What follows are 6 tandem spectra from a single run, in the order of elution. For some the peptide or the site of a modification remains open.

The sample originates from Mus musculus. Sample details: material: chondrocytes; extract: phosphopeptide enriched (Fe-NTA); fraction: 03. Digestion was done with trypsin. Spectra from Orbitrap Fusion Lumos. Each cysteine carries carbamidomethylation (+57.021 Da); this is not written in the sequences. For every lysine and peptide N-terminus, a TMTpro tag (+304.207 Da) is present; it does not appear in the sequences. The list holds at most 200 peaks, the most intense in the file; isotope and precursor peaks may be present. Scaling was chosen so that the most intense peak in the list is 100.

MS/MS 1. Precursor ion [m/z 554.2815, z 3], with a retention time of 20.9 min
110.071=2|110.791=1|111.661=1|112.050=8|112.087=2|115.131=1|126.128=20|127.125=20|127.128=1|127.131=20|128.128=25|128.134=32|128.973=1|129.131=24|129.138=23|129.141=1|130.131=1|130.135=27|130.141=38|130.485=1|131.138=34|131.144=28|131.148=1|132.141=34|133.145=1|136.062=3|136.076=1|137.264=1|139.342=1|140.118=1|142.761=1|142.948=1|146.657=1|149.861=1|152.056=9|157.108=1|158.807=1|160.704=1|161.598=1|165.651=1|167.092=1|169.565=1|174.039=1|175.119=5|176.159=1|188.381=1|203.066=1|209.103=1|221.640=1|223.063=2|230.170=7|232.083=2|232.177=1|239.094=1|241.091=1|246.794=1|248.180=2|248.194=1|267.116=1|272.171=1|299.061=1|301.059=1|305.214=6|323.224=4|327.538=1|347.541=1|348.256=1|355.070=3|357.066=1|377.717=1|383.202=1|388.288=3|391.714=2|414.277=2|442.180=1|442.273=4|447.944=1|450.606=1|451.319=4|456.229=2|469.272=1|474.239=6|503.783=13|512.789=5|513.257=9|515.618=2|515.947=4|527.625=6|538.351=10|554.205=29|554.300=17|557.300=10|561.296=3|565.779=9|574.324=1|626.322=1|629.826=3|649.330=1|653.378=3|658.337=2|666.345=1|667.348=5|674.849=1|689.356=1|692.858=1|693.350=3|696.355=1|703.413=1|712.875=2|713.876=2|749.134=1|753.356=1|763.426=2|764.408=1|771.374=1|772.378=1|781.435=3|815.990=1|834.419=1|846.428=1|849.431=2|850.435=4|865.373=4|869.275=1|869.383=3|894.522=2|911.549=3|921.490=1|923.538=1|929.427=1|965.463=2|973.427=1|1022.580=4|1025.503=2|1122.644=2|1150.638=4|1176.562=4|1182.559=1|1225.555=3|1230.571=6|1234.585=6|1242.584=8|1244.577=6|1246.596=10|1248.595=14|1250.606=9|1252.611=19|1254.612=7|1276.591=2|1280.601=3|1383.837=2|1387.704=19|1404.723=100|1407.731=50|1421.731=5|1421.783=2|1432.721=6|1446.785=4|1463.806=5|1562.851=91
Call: HDS[+79.9663]RQDSK
Match confidence: 90%
Modified residues: phosphorylation on S3; Calculated mass: 1659.8227 Da; Share of listed intensity explained: 40%
Interpreted peaks:
110.071,imm. H
112.087,imm. R-NH3
126.128,reporter ion
127.125,reporter ion
127.128,reporter ion
127.131,reporter ion
128.128,reporter ion
128.134,reporter ion
129.131,reporter ion
129.138,reporter ion
129.141,reporter ion
130.131,reporter ion
130.135,reporter ion
130.141,reporter ion
131.138,reporter ion
131.144,reporter ion
131.148,reporter ion
132.141,reporter ion
133.145,reporter ion
221.640,b1^2+
305.214,whole tag
391.714,b4-H3PO4^2+
414.277,a1
442.273,b1
451.319,y1
469.272,y5^2+
503.783,y6-H3PO4^2+
513.257,b6-H3PO4^2+
538.351,y2
557.300,b2
561.296,y7-H3PO4^2+
626.322,b3-H3PO4
653.378,y3
763.426,y4-H2O
764.408,y4-NH3
781.435,y4
1025.503,b6-H3PO4

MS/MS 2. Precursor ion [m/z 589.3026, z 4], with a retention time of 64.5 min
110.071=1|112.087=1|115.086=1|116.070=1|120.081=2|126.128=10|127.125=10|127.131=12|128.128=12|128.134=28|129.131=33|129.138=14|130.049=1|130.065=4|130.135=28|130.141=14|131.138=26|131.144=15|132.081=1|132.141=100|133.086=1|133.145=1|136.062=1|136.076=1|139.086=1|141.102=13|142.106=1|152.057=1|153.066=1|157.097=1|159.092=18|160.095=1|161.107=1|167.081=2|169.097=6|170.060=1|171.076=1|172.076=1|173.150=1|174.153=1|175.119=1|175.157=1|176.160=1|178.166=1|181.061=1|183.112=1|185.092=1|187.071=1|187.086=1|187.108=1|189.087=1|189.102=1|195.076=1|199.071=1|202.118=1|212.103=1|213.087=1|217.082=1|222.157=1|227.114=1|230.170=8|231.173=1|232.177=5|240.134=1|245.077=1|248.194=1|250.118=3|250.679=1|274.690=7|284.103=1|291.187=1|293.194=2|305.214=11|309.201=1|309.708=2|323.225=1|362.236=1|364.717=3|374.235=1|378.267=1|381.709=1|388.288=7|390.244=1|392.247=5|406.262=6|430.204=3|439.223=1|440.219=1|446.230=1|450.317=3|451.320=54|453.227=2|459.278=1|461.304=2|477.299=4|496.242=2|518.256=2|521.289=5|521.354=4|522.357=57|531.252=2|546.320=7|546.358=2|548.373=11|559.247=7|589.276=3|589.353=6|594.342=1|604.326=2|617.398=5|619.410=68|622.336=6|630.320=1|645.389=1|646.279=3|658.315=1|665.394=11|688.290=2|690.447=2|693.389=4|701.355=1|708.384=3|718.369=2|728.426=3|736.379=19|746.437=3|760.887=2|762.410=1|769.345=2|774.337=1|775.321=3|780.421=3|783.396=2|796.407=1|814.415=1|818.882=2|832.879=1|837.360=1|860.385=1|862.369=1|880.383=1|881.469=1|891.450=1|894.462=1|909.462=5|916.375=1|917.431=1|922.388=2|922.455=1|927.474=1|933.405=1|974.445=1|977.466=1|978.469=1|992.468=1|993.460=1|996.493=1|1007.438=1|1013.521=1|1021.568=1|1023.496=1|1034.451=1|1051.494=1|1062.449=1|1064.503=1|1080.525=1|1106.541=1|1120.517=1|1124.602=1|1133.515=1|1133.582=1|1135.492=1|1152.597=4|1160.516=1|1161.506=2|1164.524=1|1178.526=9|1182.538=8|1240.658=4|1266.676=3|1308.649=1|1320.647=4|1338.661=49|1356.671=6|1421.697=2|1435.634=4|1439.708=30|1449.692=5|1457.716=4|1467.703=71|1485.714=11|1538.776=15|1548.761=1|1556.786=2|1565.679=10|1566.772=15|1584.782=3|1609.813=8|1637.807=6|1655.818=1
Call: TAS[+79.9663]FSESRADEVAPAK
Match confidence: 80%
Alternatives: TASFS[+79.9663]ESRADEVAPAK (confidence 15%)
Interpreted peaks (first sequence):
112.087,imm. R-NH3
120.081,imm. F
126.128,reporter ion
127.125,reporter ion
127.131,reporter ion
128.128,reporter ion
128.134,reporter ion
129.131,reporter ion
129.138,reporter ion
130.135,reporter ion
130.141,reporter ion
131.138,reporter ion
131.144,reporter ion
132.141,reporter ion
133.145,reporter ion
141.102,int AP-CO
142.106,int AP-CO iso1
169.097,int AP
187.071,int AD
189.087,int SE-CO
199.071,int SE-H2O
217.082,int SE
240.134,int APA
245.077,int DE
305.214,whole tag
378.267,a1
406.262,b1
430.204,int SRAD
451.320,y1
477.299,b2
522.357,y2
546.320,b3-H3PO4
619.410,y3
690.447,y4
693.389,b4-H3PO4
774.337,b11-H2O^2+
780.421,b5-H3PO4
832.879,b12^2+
860.385,b5-H2O
909.462,b6-H3PO4
996.493,b7-H3PO4
1007.438,b6
1152.597,b8-H3PO4
1338.661,b10-H3PO4
1467.703,b11-H3PO4
1565.679,b11
1566.772,b12-H3PO4
1637.807,b13-H3PO4

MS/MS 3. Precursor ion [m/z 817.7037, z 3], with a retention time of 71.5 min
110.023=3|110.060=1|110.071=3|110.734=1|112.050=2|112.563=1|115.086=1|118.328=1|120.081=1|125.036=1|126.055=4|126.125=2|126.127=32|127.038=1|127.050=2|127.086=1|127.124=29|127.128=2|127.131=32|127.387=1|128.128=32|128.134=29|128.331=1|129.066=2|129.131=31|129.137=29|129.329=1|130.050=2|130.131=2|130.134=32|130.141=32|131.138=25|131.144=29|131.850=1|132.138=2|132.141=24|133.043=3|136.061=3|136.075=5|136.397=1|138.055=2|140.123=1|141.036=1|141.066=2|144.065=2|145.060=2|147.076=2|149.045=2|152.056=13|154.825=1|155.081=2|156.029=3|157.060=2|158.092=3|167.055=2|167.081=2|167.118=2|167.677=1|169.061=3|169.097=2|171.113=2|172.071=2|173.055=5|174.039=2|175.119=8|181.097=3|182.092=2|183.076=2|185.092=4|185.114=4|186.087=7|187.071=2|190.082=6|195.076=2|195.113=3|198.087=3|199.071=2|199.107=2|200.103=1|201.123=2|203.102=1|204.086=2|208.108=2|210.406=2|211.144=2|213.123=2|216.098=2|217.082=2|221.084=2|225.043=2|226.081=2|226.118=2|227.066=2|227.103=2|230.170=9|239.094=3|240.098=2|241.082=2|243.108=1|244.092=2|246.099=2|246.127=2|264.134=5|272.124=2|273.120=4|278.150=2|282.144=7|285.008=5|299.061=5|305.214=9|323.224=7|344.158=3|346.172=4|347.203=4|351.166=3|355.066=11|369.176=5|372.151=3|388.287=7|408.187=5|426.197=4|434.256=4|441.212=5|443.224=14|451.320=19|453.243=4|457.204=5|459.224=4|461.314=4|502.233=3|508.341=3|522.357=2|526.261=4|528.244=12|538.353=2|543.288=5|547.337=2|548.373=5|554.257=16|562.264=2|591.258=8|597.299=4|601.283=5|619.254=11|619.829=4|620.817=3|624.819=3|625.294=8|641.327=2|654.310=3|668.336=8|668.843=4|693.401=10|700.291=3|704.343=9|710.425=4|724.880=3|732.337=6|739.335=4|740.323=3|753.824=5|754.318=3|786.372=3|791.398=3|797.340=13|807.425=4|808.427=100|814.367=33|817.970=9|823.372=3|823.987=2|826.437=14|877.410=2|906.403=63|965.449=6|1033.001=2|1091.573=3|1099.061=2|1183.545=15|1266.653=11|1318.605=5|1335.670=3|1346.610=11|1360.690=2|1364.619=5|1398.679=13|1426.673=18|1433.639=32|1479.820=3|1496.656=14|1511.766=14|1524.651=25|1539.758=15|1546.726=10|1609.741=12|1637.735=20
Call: RYS[+79.9663]DPPTYCLPPSSGQANG
Match confidence: 99%
Modified residues: phosphorylation on S3; Calculated mass: 2450.0898 Da; Share of listed intensity explained: 66%
Interpreted peaks:
126.125,reporter ion
126.127,reporter ion
127.050,int SG-H2O
127.124,reporter ion
127.128,reporter ion
127.131,reporter ion
128.128,reporter ion
128.134,reporter ion
129.131,reporter ion
129.137,reporter ion
130.131,reporter ion
130.134,reporter ion
130.141,reporter ion
131.138,reporter ion
131.144,reporter ion
132.138,reporter ion
132.141,reporter ion
133.043,imm. C(cam)
136.075,imm. Y
145.060,int SG
158.092,int GQ-CO
167.081,int PS-H2O
167.118,int PP-CO
171.113,int PT-CO
172.071,y2-H2O
173.055,y2-NH3
181.097,int PT-H2O
185.092,int PS
186.087,int GQ
190.082,y2
195.113,int PP
199.107,int PT
200.103,int QA
211.144,int LP
243.108,y3-H2O
244.092,y3-NH3
264.134,int PPS-H2O
272.124,int PSS
273.120,int SGQ
282.144,int PPS
305.214,whole tag
344.158,int SGQA
347.203,b3-H3PO4^2+
369.176,int PPSS
372.151,y4-NH3
426.197,int PPSSG
453.243,b5-H3PO4^2+
457.204,int PSSGQ
459.224,int PPTY
461.314,b1
502.233,b5^2+
528.244,int PSSGQA
554.257,int PPSSGQ
601.283,b7^2+
619.254,int PPTYC
693.401,b3-H3PO4
700.291,y8-NH3
732.337,int PPTYCL
753.824,b9-H2O^2+
797.340,y9-NH3
808.427,b4-H3PO4
814.367,y9
906.403,b4
1183.545,b7-H2O
1266.653,b8-H3PO4
1346.610,b8-H2O
1364.619,b8
1426.673,b9-H3PO4
1496.656,a9
1524.651,b9
1539.758,b10-H3PO4
1609.741,a10
1637.735,b10

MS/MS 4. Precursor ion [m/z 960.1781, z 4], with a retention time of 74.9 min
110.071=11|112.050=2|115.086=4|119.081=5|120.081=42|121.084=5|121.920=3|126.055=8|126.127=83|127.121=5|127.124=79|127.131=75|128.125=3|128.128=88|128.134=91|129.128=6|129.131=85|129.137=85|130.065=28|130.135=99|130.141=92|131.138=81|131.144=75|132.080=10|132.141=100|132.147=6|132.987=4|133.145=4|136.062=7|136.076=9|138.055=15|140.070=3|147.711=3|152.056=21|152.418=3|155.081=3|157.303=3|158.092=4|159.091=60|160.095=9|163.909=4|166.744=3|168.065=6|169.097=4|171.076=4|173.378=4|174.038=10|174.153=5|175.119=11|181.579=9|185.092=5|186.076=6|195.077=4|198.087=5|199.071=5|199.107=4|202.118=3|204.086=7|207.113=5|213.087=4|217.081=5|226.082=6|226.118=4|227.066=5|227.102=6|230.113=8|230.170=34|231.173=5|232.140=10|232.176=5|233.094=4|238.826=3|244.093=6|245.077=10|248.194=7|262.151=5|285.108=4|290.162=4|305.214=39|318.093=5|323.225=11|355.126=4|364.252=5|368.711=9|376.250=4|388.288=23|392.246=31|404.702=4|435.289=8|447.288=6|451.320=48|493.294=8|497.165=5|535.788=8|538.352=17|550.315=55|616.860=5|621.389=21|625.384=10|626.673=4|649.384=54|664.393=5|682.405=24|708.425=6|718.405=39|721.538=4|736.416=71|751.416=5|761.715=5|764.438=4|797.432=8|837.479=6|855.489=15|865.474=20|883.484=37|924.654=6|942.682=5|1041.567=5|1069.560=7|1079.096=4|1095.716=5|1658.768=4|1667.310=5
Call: STGVSFWTQDS[+79.9663]DENEQERQSDTEDGSSK
Match confidence: 30%
Alternatives: STGVSFWTQDSDENEQERQS[+79.9663]DTEDGSSK (confidence 25%); STGVSFWT[+79.9663]QDSDENEQERQSDTEDGSSK (confidence 20%); STGVSFWTQDSDENEQERQSDT[+79.9663]EDGSSK (confidence 15%)
Interpreted peaks (first sequence):
120.081,imm. F
121.084,imm. F iso1
126.127,reporter ion
127.121,reporter ion
127.124,reporter ion
127.131,reporter ion
128.125,reporter ion
128.128,reporter ion
128.134,reporter ion
129.128,reporter ion
129.131,reporter ion
129.137,reporter ion
130.135,reporter ion
130.141,reporter ion
131.138,reporter ion
131.144,reporter ion
132.141,reporter ion
132.147,reporter ion
133.145,reporter ion
159.091,imm. W
160.095,imm. W iso1
199.071,int DT-H2O
202.118,int TQ-CO
217.081,int DT
227.066,int DE-H2O
230.113,int TQ
244.093,int QD
245.077,int DE
305.214,whole tag
364.252,a1
392.246,b1
451.320,y1
493.294,b2
538.352,y2
550.315,b3
621.389,a4
625.384,y3
649.384,b4
664.393,y4-H2O
682.405,y4
708.425,a5
718.405,b5-H2O
736.416,b5
797.432,y5
855.489,a6
865.474,b6-H2O
883.484,b6
1041.567,a7
1069.560,b7

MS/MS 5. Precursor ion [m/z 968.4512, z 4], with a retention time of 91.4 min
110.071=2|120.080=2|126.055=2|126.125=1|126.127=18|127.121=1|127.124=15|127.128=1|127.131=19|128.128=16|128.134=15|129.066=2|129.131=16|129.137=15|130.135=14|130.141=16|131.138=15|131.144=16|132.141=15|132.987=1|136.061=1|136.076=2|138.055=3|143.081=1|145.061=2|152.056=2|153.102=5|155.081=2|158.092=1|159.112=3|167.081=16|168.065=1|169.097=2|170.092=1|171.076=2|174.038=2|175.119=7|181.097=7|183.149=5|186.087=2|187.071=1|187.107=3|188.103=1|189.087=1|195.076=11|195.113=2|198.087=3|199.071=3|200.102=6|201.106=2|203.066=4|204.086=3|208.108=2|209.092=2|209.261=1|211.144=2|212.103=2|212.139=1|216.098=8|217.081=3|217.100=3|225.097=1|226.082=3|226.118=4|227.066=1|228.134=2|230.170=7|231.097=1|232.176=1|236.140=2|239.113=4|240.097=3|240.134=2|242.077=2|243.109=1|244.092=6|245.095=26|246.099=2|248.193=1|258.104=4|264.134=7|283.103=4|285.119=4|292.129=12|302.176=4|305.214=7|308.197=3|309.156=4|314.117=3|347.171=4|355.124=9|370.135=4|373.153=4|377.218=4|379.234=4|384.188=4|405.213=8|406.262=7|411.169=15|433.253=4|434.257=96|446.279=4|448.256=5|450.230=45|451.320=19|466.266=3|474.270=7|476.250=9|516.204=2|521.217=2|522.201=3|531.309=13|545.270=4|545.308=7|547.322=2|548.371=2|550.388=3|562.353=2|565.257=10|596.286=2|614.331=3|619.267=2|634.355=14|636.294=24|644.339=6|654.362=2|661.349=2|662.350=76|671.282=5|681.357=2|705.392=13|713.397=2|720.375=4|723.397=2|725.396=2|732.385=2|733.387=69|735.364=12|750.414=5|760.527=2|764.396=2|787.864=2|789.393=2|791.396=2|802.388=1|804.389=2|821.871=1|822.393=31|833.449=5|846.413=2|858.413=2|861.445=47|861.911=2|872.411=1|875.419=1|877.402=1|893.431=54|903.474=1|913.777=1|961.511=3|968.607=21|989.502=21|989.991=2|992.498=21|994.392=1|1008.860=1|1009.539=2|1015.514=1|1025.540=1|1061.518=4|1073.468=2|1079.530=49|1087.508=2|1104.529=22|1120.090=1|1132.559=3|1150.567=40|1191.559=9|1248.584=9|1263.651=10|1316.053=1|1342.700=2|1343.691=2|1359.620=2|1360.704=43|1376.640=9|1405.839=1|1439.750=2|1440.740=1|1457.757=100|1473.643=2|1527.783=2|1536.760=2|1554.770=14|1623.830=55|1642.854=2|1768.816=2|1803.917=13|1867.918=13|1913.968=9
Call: EPMAQQDSGQNTSVQPM[+15.9949]PS[+79.9663]PPLASVASVADSSTR
Match confidence: 99%
Modified residues: oxidation on M17 and phosphorylation on S19; Calculated mass: 3869.7774 Da; Share of listed intensity explained: 76%
Interpreted peaks:
126.125,reporter ion
126.127,reporter ion
127.121,reporter ion
127.124,reporter ion
127.128,reporter ion
127.131,reporter ion
128.128,reporter ion
128.134,reporter ion
129.131,reporter ion
129.137,reporter ion
130.135,reporter ion
130.141,reporter ion
131.138,reporter ion
131.144,reporter ion
132.141,reporter ion
145.061,int SG
158.092,y1-NH3
159.112,int SV-CO
169.097,int SV-H2O
171.076,int TS-H2O
175.119,y1
183.149,int PL-CO
186.087,int GQ
187.071,int AD
187.107,int SV
188.103,int NT-CO
189.087,int TS
195.113,int PP
198.087,int NT-H2O
200.102,int AQ
201.106,int AQ iso1
203.066,int DS
211.144,int PL
216.098,int NT
217.100,int PM[+15.9949]-CO
226.118,int QP
228.134,int VQ
243.109,int QN
244.092,int QD
245.095,int PM[+15.9949]
246.099,int PM[+15.9949] iso1
305.214,whole tag
308.197,int PPL
373.153,int QPM[+15.9949]
379.234,int PPLA
406.262,a1
434.257,b1
450.230,y4
466.266,int PPLAS
531.309,b2
565.257,y5
619.267,y6-NH3
634.355,a3
636.294,y6
644.339,b3-H2O
662.350,b3
671.282,int PMAQQD
705.392,a4
720.375,y15-H2O^2+
733.387,b4
735.364,y7
804.389,y8-H2O
822.393,y8
833.449,a5
861.445,b5
875.419,y9-H2O
893.431,y9
961.511,a6
989.502,b6
992.498,y10
1061.518,y11-H2O
1079.530,y11
1087.508,b7-NH3
1104.529,b7
1132.559,y12-H2O
1150.567,y12
1191.559,b8
1248.584,b9
1263.651,y13
1342.700,y14-H2O
1359.620,b10-NH3
1360.704,y14
1376.640,b10
1439.750,y15-H2O
1457.757,y15
1623.830,y17-H3PO4
1867.918,y19-H3PO4

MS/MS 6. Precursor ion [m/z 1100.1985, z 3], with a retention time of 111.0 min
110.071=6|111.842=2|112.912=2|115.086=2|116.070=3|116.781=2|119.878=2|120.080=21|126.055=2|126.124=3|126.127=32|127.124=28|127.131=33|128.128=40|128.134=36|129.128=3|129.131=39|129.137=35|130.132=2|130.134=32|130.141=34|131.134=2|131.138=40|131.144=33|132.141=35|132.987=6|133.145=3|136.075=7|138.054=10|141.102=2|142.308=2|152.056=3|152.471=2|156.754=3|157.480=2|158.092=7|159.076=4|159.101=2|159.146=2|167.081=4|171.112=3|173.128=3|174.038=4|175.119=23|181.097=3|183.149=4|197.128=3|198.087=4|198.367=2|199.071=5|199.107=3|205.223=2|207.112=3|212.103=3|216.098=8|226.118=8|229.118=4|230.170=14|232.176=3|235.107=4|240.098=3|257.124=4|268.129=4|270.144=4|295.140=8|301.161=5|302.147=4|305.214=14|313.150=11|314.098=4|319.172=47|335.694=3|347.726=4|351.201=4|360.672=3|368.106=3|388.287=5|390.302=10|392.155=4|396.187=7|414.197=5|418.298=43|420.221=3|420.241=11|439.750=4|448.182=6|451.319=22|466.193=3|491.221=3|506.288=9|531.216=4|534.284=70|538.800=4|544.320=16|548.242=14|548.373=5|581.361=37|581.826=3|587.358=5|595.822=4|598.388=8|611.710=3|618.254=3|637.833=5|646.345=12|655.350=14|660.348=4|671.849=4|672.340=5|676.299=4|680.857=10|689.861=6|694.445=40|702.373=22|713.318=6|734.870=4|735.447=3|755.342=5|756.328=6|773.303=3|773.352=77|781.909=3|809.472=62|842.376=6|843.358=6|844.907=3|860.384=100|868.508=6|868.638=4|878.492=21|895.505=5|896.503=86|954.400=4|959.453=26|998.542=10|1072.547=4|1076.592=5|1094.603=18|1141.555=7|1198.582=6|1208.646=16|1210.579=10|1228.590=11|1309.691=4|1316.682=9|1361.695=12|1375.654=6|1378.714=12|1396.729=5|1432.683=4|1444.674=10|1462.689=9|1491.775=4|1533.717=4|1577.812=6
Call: IYIDSPTNTSISAASFSS[+79.9663]LVSPQGGDGSR
Match confidence: 90%
Alternatives: IYIDSPTNTSISAASFS[+79.9663]SLVSPQGGDGSR (confidence 10%)
Modified residues: phosphorylation on S18; Calculated mass: 3297.5727 Da; Share of listed intensity explained: 71%
Interpreted peaks (first sequence):
120.080,imm. F
126.124,reporter ion
126.127,reporter ion
127.124,reporter ion
127.131,reporter ion
128.128,reporter ion
128.134,reporter ion
129.128,reporter ion
129.131,reporter ion
129.137,reporter ion
130.132,reporter ion
130.134,reporter ion
130.141,reporter ion
131.134,reporter ion
131.138,reporter ion
131.144,reporter ion
132.141,reporter ion
133.145,reporter ion
136.075,imm. Y
158.092,y1-NH3
159.076,int SA
171.112,int PT-CO
175.119,y1
181.097,int PT-H2O
198.087,int TN-H2O
199.107,int PT
207.112,int SF-CO
216.098,int TN
226.118,int PQ
229.118,int ID
235.107,int SF
295.140,int PTN-H2O
301.161,y3-H2O
302.147,y3-NH3
305.214,whole tag
313.150,int PTN
319.172,y3
390.302,a1
414.197,int PTNT
418.298,b1
491.221,y5
531.216,y6-NH3
548.242,y6
581.361,b2
676.299,y7
694.445,b3
755.342,y8-H2O
756.328,y8-NH3
773.352,y8
809.472,b4
842.376,y9-H2O
843.358,y9-NH3
860.384,y9
868.508,a5
878.492,b5-H2O
896.503,b5
959.453,y10
1076.592,b7-H2O
1094.603,b7
1141.555,y12-H3PO4
1208.646,b8
1228.590,y13-H3PO4
1309.691,b9
1375.654,y14-H3PO4
1378.714,b10-H2O
1396.729,b10
1462.689,y15-H3PO4
1533.717,y16-H3PO4